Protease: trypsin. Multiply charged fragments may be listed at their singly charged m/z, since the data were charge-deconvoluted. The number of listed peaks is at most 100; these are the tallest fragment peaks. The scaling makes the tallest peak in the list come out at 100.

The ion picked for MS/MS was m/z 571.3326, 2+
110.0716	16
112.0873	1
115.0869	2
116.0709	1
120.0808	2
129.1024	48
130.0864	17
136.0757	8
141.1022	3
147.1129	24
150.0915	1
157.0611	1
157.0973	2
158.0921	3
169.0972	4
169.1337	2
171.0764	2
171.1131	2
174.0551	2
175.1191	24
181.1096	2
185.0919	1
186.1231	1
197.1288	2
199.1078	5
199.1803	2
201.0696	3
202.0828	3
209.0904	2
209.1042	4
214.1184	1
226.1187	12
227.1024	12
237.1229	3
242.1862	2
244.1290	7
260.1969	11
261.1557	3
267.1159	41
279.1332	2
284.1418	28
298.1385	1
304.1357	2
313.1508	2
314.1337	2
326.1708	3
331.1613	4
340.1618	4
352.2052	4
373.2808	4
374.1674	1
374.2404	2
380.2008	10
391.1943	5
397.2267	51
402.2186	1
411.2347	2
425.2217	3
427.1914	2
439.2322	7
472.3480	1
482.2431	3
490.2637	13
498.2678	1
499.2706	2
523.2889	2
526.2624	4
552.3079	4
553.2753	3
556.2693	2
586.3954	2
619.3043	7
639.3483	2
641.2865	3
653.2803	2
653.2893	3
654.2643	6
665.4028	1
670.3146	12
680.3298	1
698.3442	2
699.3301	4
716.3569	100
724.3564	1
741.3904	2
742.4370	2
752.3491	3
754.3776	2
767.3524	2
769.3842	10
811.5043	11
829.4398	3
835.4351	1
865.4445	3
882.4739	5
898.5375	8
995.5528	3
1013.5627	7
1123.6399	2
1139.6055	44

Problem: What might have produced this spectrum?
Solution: KDSPQNVLLK, 0.99

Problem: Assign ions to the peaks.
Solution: y1-H2O (129.1024), y1-NH3 (130.0864), y1 (147.1129), b2-H2O (226.1187), b2-NH3 (227.1024), y2-H2O (242.1862), b2 (244.1290), y2 (260.1969), b3-H2O (313.1508), b3-NH3 (314.1337), b3 (331.1613), internal PQN (340.1618), y3 (373.2808), internal SPQN (427.1914), internal PQNV (439.2322), y4 (472.3480), b5 (556.2693), y5 (586.3954), b6-NH3 (653.2893), internal PQNVLL (665.4028), b6 (670.3146), a7 (741.3904), b7 (769.3842), y7 (811.5043), b8-NH3 (865.4445), b8 (882.4739), y8 (898.5375), b9 (995.5528), y9 (1013.5627)

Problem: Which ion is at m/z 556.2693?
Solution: The peak at m/z 556.2693 belongs to b5, i.e. the first 5 residues (KDSPQ), charge 1+.